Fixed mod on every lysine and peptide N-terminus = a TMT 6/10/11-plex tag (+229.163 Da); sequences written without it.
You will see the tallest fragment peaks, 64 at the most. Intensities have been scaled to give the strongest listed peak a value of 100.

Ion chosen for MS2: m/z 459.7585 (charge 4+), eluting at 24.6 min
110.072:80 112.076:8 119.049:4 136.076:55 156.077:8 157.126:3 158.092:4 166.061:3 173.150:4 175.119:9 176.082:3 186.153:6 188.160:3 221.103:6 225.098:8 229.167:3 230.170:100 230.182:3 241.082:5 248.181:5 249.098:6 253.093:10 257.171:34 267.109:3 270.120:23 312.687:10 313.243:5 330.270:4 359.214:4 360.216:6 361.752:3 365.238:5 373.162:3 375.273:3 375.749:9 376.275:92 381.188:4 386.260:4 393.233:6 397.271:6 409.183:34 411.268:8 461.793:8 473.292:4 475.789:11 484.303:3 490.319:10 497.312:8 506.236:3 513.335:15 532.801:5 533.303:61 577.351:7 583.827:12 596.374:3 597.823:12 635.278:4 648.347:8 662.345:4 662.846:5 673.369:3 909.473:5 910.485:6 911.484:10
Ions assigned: 376.275 (y1), 513.335 (y2), 257.171 (y2++), 393.233 (b1), 375.749 (b2++), 411.268 (b3++), 475.789 (b4++), 533.303 (b5++), 597.823 (b6++), 662.345 (b7++), 312.687 (y3-H2O++), 365.238 (a1), 249.098 (int. EH-H2O), 267.109 (int. EH), 673.369 (int. KAED), 110.072 (imm(H)), 136.076 (imm(Y)), 230.170 (whole tag), 662.846 (b7++ isotope)
ID: YKAEDEEHK
Assignment confidence: 99%
Elemental formula: C73[13C]12H133N16[15N]3O25 | Calculated monoisotopic mass: 1835.0034 Da | Precursor mass error: +0.8 ppm | Matched intensity: 64% | Neutral mass: 1835.005 Da

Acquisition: Derived from Lathyrus oleraceus subsp. oleraceus. Experimental condition: material: seed protein isolate. Protease for the digest: trypsin. Acquisition: HCD on Q Exactive.